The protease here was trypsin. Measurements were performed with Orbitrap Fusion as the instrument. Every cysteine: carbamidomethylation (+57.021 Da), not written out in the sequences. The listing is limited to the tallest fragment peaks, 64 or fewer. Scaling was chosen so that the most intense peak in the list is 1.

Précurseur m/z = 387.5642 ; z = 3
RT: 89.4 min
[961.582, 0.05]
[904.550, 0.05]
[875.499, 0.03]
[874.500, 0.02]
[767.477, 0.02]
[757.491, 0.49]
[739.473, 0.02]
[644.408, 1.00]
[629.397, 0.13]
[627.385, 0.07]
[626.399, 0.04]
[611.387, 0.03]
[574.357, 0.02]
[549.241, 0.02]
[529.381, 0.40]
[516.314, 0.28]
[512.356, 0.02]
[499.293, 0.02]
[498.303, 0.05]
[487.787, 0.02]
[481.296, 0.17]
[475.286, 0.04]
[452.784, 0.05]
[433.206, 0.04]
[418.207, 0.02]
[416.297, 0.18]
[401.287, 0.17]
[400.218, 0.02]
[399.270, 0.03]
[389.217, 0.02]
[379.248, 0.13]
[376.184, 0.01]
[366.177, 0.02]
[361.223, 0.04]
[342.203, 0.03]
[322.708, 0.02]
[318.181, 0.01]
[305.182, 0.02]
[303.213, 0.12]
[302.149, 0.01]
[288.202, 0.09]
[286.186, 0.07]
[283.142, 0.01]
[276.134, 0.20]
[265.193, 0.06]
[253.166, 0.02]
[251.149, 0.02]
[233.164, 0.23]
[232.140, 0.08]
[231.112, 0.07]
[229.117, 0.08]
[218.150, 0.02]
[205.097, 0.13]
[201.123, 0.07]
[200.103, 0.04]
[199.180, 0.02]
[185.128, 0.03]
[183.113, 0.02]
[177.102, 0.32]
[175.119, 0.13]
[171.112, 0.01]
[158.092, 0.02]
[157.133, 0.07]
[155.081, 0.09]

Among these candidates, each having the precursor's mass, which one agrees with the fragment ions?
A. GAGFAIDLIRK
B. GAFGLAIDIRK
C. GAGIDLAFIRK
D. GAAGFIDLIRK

Result: D, GAAGFIDLIRK.

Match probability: 99%
Fragment annotation: internal-GF-CO (177.10); b3 (200.10); internal-ID-CO (201.12); internal-GF (205.10); internal-ID (229.12); y4^2+ (265.19); internal-AGF (276.13); y2-NH3 (286.19); y2 (303.21); internal-GFI (318.18); y5^2+ (322.71); internal-IDL (342.20); internal-FID (376.18); y6^2+ (379.25); internal-AGFI (389.22); y3-NH3 (399.27); y3 (416.30); internal-GFID (433.21); y7^2+ (452.78); y8^2+ (481.30); internal-DLIR (498.30); y4-NH3 (512.36); y4 (529.38); y5-H2O (626.40); y5-NH3 (627.39); y5 (644.41); y6 (757.49); y8 (961.58)